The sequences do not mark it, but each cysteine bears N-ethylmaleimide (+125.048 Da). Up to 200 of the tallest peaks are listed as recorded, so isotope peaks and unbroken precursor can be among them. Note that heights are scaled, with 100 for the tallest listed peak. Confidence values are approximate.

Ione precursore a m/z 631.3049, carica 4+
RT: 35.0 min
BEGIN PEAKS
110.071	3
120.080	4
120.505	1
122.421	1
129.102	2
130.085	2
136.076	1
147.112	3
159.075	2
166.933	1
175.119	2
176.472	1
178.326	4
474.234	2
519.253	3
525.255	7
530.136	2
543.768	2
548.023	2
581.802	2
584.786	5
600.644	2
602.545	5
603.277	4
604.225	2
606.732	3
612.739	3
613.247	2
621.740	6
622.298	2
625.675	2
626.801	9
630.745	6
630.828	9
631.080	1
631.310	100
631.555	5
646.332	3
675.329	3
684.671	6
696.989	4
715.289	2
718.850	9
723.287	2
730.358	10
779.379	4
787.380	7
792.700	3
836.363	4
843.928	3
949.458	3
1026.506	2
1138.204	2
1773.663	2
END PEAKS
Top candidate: DAFHDHIIHSHRPPMPEAASEK
Estimated confidence: confident, 99%
Elemental formula: C110H164N34O33S
Precursor error: -0.6 ppm
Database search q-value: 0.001
Neutral mass: 2521.190 Da
Stretches of unproven order: H11-A18, A19-E21
Marked peaks: 110.071 -> immonium H | 120.080 -> immonium F | 129.102 -> y1-H2O | 130.085 -> y1-NH3 | 147.112 -> y1 | 159.075 -> a2 | 525.255 -> y14+++ | 543.768 -> b9++ | 548.023 -> y19++++ | 584.786 -> y20++++ | 600.644 -> y16+++ | 602.545 -> y21++++ | 626.801 -> parent-H2O++++ | 646.332 -> y17+++ | 675.329 -> y12++ | 684.671 -> y18+++ | 696.989 -> b18+++ | 718.850 -> y13++ | 723.287 -> b6 | 730.358 -> y19+++ | 779.379 -> y20+++ | 787.380 -> y14++ | 792.700 -> b21+++ | 836.363 -> b7 | 843.928 -> y15++ | 949.458 -> b8 | 1026.506 -> y18++

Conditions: Species listed for the study: Yarrowia lipolytica and Rhodotorula toruloides. Sample details: strain: IFO0880; material: cells; method: label-free data-dependent acquisition, Orbitrap Fusion Lumos. Proteins were proteolysed with trypsin. Dissociation method: HCD.